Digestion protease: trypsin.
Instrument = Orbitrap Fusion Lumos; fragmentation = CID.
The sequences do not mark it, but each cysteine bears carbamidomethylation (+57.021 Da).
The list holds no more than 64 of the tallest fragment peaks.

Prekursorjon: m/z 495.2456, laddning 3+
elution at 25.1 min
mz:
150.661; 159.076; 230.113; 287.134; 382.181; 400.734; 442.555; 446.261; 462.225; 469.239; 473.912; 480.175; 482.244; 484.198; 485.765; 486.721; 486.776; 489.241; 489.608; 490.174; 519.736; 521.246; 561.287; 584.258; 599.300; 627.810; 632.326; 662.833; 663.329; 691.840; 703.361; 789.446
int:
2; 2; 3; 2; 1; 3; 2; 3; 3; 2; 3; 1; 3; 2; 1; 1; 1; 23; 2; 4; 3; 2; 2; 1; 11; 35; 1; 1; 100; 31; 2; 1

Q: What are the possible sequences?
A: TGAGPHIM(ox)AADEAVK, probability 99%

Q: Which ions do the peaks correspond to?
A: 159.076 is b2, 230.113 is b3, 287.134 is b4, 382.181 is b8-H2O++, 442.555 is y13+++, 446.261 is y4, 462.225 is b10++, 473.912 is parent-CH4SO+++, 482.244 is y9++, 489.241 is parent-H2O+++, 519.736 is b11++, 521.246 is b6, 561.287 is y5, 584.258 is b12++, 599.300 is y11++, 627.810 is y12++, 632.326 is y6, 663.329 is y13++, 691.840 is y14++, 703.361 is y7